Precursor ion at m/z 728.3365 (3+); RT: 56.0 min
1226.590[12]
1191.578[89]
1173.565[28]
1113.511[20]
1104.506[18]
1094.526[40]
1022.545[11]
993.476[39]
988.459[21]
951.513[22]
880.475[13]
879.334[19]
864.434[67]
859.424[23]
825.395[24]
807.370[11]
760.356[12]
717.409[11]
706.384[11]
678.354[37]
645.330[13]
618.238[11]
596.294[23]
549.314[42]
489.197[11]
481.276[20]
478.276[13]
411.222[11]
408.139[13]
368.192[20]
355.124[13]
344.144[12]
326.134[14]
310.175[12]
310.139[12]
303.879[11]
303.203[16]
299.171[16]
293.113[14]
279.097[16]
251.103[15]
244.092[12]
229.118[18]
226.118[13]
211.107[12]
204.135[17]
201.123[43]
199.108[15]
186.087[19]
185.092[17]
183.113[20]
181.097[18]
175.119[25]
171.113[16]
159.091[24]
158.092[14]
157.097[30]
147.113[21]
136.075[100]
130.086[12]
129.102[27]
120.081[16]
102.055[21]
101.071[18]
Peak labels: {"175.119": "y1", "478.276": "y3", "549.314": "y4", "678.354": "y5", "864.434": "y6", "993.476": "y7", "1094.526": "y8", "1191.578": "y9", "596.294": "y9 2+", "229.118": "b2", "344.144": "b3", "879.334": "b8", "158.092": "y1-NH3", "1173.565": "y9-H2O", "211.107": "b2-H2O", "326.134": "b3-H2O", "489.197": "b4-H2O", "618.238": "b5-H2O", "102.055": "a1", "201.123": "a2", "171.113": "int PT-CO", "181.097": "int PT-H2O", "199.108": "int PT", "244.092": "int AGD", "251.103": "int DY-CO", "279.097": "int DY", "293.113": "int YE", "408.139": "int DYE", "136.075": "immonium Y", "159.091": "immonium W"}
ID: EVDYEAGDIPTEWEAW(kyn)IR (prob. 0.90)
PTMs: oxidation to kynurenine on W16
Monoisotopic mass: 2181.9855 Da
Mass error: +1.0 ppm
Matched intensity: 59%
Backbone bonds with an ion: 11 of 17
Protein match: NADH dehydrogenase [ubiquinone] 1 alpha subcomplex assembly factor 2 (NDUFAF2, Q8N183)
Organism: Homo sapiens
Neutral mass: 2181.988 Da
Order not fixed by the main ion series: E1-V2, Y4-D8, W16-I17

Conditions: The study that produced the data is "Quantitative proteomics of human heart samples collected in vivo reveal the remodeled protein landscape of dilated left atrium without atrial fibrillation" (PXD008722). The sample comes from Homo sapiens. Recorded for this sample: material: right atrium biopsy; clinical group: mitral valve regurgitation; fraction: 10. Protease: trypsin. The peptide ions were fragmented by HCD; the mass spectrometer was Q Exactive.